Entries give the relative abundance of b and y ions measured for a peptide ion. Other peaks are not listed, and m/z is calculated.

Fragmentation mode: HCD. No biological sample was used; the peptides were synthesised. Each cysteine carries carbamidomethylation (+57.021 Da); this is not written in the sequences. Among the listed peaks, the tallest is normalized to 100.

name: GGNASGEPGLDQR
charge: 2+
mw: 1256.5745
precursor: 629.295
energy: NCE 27
m_z: [115.050, 175.119, 229.093, 300.130, 303.178, 343.185, 387.162, 418.204, 444.184, 515.252, 531.289, 572.273, 573.226, 588.310, 685.363, 814.405, 840.385, 871.427, 955.412, 958.459, 1029.496, 1143.539]
height: [1, 3, 21, 16, 19, 3, 4, 6, 1, 2, 1, 12, 10, 4, 100, 7, 2, 39, 2, 51, 7, 1]
ann: ["b2", "y1", "b3", "b4", "y2", "y6++", "b5", "y3", "b6", "y10++", "y4", "y11++", "b7", "y5", "y6", "y7", "b10", "y8", "b11", "y9", "y10", "y11"]

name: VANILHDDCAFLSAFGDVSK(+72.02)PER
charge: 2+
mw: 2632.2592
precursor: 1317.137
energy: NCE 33
m_z: [175.119, 285.156, 398.240, 401.214, 648.383, 763.410, 787.431, 959.479, 1106.548, 1177.585, 1264.617, 1377.701, 1595.806]
height: [44, 100, 39, 51, 31, 20, 96, 50, 26, 28, 76, 37, 30]
ann: ["y1", "b3", "b4", "y3", "b6", "b7", "y6", "y8", "y9", "y10", "y11", "y12", "y14"]

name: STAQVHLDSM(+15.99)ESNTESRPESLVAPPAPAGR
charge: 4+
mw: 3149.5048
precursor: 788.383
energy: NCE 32
m_z: [175.119, 189.087, 200.619, 284.664, 333.190, 368.709, 388.183, 400.230, 470.230, 471.267, 487.251, 568.320, 608.269, 624.310, 651.785, 665.373, 708.807, 709.399, 736.410, 737.394, 759.330, 817.436, 835.478, 852.421, 867.960, 924.982, 939.453, 945.418, 968.498, 1058.466, 1086.488, 1101.982, 1158.524, 1208.058, 1243.577]
height: [6, 6, 4, 14, 100, 2, 4, 16, 2, 7, 2, 76, 2, 6, 4, 85, 2, 2, 20, 16, 2, 6, 3, 7, 4, 8, 5, 6, 7, 2, 4, 11, 22, 12, 16]
ann: ["y1", "b2", "y4++", "y6++", "y7++", "y8++", "b4", "y4", "b9++", "y5", "b5", "y6", "b11++", "b6", "b12++", "y7", "b13++", "y14++", "y8", "b7", "b14++", "y16++", "y9", "b8", "y17++", "y18++", "b9", "b17++", "y19++", "b19++", "b10", "b20++", "b21++", "b22++", "b23++"]

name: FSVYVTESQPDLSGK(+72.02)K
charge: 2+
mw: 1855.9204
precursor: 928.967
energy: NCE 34
m_z: [147.113, 235.108, 334.176, 347.229, 404.250, 491.282, 497.239, 604.366, 816.446, 1031.537, 1160.579, 1261.627, 1360.695]
height: [18, 16, 22, 22, 13, 29, 10, 16, 100, 30, 18, 72, 11]
ann: ["y1", "b2", "b3", "y2", "y3", "y4", "b4", "y5", "y7", "y9", "y10", "y11", "y12"]

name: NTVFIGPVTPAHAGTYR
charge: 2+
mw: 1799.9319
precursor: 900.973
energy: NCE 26
m_z: [216.098, 315.166, 462.235, 496.251, 567.289, 575.319, 585.307, 613.817, 632.340, 670.359, 743.894, 793.428, 872.437, 973.485, 1169.606, 1226.628, 1234.658, 1339.712, 1486.780]
height: [12, 28, 30, 2, 5, 8, 9, 23, 5, 19, 23, 10, 24, 9, 59, 100, 1, 26, 17]
ann: ["b2", "b3", "b4", "y4", "y5", "b5", "y11++", "y12++", "b6", "y13++", "y14++", "y15++", "y8", "y9", "y11", "y12", "b12", "y13", "y14"]

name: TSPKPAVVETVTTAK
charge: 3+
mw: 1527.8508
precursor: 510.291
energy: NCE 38
m_z: [147.113, 189.087, 218.150, 286.140, 319.198, 420.245, 511.287, 519.314, 558.319, 582.325, 620.361, 622.366, 681.393, 749.404, 780.461, 848.472, 947.541, 1018.578, 1115.631]
height: [35, 52, 42, 2, 51, 100, 1, 38, 7, 25, 78, 8, 48, 68, 7, 27, 12, 8, 20]
ann: ["y1", "b2", "y2", "b3", "y3", "y4", "b5", "y5", "y11++", "b6", "y6", "y12++", "b7", "y7", "b8", "y8", "y9", "y10", "y11"]

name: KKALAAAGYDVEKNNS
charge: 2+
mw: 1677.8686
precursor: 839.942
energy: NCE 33
m_z: [220.093, 257.197, 328.234, 334.136, 441.318, 462.231, 495.274, 512.355, 583.393, 591.273, 609.330, 654.430, 673.377, 690.342, 711.451, 730.399, 775.894, 787.420, 805.369, 874.515, 968.432, 989.541, 1025.453, 1088.610, 1096.491, 1167.528, 1217.652, 1238.565, 1345.747, 1351.649, 1422.686]
height: [13, 66, 57, 26, 55, 100, 13, 72, 53, 34, 8, 59, 19, 28, 11, 38, 8, 34, 15, 26, 6, 51, 28, 47, 32, 38, 70, 34, 19, 8, 21]
ann: ["y2", "b2", "b3", "y3", "b4", "y4", "b10++", "b5", "b6", "y5", "b12++", "b7", "b13++", "y6", "b8", "b14++", "y15++", "b15++", "y7", "b9", "y8", "b10", "y9", "b11", "y10", "y11", "b12", "y12", "b13", "y13", "y14"]